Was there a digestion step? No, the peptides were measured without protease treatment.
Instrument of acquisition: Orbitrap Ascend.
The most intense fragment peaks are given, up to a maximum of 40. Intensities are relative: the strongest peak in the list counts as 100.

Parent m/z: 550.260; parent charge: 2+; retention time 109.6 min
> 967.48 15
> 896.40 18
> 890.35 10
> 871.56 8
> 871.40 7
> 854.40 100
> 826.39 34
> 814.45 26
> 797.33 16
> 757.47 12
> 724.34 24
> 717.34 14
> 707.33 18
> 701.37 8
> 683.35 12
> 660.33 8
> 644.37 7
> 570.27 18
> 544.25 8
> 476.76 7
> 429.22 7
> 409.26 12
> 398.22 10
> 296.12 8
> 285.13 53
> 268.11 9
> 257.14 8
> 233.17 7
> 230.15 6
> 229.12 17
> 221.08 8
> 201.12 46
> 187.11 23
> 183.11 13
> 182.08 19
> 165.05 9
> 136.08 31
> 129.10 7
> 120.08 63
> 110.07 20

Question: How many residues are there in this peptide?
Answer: It contains 9 residues.

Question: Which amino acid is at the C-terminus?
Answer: Tyrosine, i.e. Y.

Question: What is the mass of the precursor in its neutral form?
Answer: The value is 1098.505 Da, the product of (m/z − 1.00728) and 2.

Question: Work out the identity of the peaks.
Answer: immonium F 120.08, immonium Y 136.08, y1 182.08, a2 201.12, b2 229.12, y2 296.12, int(PLAM(+15.99)) 429.22, y6-CH4SO 660.33, y6 724.34, y7 871.40

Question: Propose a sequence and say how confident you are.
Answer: EVFPLAM(+15.99)NY
Confidence: near certain, 99%
Apparently also in the isolation window: FHIDFGHIL [z=2] - b2 285.13, b3 398.22, y6 701.37, b6 717.34, y7 814.45, b7 854.40, b8 967.48